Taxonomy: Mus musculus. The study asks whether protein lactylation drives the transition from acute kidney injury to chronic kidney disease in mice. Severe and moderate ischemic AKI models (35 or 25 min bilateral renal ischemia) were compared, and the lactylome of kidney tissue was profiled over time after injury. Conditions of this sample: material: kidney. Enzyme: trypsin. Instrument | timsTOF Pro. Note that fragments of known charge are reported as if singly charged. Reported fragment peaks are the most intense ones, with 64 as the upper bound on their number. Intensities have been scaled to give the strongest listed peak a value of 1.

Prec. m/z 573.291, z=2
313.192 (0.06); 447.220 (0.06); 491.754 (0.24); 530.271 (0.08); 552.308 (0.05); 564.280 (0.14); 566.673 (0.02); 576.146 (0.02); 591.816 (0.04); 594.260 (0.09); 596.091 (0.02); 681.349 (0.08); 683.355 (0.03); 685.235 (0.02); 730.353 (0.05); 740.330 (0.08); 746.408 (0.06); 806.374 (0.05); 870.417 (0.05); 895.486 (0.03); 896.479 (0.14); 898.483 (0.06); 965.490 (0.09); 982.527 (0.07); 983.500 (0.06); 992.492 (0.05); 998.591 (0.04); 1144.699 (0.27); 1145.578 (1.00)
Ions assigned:
ion	m/z
y4	552.31
y5 +E	681.35
y6 +K[+86.0368]	895.49
y7 +S	982.53
y7(2+)	491.75
b6	870.42
y7-NH3	965.49
b3-H2O	447.22
b5-NH3	740.33
parent-H2O(2+)	564.28
parent	1145.58
Best match: YSK[+86.0368]EYIEK (prob. 90%)
Calculated monoisotopic mass: 1144.5652 Da | Share of listed intensity explained: 62% | Bond coverage: 5 of 7 | Order taken from the database: Y5-I6, E7-K8